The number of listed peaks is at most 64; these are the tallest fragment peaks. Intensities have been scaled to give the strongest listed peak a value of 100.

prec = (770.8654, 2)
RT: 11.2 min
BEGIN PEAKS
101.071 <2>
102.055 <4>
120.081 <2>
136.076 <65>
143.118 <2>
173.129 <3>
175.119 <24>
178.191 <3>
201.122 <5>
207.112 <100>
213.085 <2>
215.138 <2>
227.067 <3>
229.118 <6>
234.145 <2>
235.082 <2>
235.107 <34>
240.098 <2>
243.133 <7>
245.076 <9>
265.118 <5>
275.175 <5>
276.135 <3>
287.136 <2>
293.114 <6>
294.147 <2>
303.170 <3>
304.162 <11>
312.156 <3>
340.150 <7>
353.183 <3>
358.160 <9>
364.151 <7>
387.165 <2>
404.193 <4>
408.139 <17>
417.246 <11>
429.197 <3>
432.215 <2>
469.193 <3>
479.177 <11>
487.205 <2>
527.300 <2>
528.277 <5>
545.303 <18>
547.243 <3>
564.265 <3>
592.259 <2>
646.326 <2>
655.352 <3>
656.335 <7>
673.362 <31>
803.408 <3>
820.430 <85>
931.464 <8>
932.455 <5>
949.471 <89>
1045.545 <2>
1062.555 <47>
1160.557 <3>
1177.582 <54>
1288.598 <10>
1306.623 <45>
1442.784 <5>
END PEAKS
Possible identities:
  AYEDLEFQQLER (99%)
Modifications: none
Calculated monoisotopic mass: 1539.7205 Da
Precursor mass error: -2.8 ppm
Share of listed intensity explained: 91%
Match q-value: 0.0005
Precursor neutral mass: 1539.716 Da
Residues the ladder does not order: A1-Y2
Fragment ions: 175.119 -> y1, 304.162 -> y2, 417.246 -> y3, 545.303 -> y4, 673.362 -> y5, 820.430 -> y6, 949.471 -> y7, 1062.555 -> y8, 1177.582 -> y9, 1306.623 -> y10, 235.107 -> b2, 364.151 -> b3, 479.177 -> b4, 592.259 -> b5, 287.136 -> y2-NH3, 528.277 -> y4-NH3, 655.352 -> y5-H2O, 656.335 -> y5-NH3, 803.408 -> y6-NH3, 931.464 -> y7-H2O, 1160.557 -> y9-NH3, 207.112 -> a2, 564.265 -> a5, 201.122 -> DL-CO internal, 215.138 -> LE-CO internal, 227.067 -> ED-H2O internal, 229.118 -> DL internal, 243.133 -> LE internal, 245.076 -> ED internal, 265.118 -> YE-CO internal, 276.135 -> FQ internal, 293.114 -> YE internal, 340.150 -> EDL-H2O internal, 358.160 -> EDL internal, 404.193 -> FQQ internal, 408.139 -> YED internal, 487.205 -> EDLE internal, 101.071 -> Imm-Q, 102.055 -> Imm-E, 120.081 -> Imm-F, 136.076 -> Imm-Y

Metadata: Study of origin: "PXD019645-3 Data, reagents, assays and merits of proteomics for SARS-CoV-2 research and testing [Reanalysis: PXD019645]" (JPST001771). Conditions of this sample: material: cells. The protease here was trypsin. Instrument used: Orbitrap Fusion Lumos.